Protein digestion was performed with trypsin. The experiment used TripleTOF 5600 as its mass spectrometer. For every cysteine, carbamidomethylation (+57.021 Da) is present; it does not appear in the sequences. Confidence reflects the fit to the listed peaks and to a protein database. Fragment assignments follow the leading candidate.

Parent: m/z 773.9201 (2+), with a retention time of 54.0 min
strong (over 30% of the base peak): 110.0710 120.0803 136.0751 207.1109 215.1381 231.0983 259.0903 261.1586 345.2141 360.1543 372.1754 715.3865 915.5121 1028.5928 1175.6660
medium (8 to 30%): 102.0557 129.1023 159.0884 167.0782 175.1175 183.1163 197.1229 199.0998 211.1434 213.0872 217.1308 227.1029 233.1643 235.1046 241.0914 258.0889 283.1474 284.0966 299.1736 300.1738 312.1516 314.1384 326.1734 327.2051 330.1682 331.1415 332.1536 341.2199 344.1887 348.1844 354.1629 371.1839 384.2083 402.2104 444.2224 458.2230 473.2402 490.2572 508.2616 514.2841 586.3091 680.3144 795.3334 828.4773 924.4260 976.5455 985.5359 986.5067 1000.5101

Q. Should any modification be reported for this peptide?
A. No, none.

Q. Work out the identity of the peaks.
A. 175.1175 [y1], 715.3865 [y6], 828.4773 [y7], 915.5121 [y8], 1028.5928 [y9], 1175.6660 [y10], 259.0903 [b2], 372.1754 [b3], 354.1629 [b3-H2O], 102.0557 [a1], 231.0983 [a2], 120.0803 [imm. F]

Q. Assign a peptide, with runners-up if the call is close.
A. EEIFLSIPCILGR - confident

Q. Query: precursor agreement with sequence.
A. m/z (calc) = 773.9185; error = +2.0 ppm.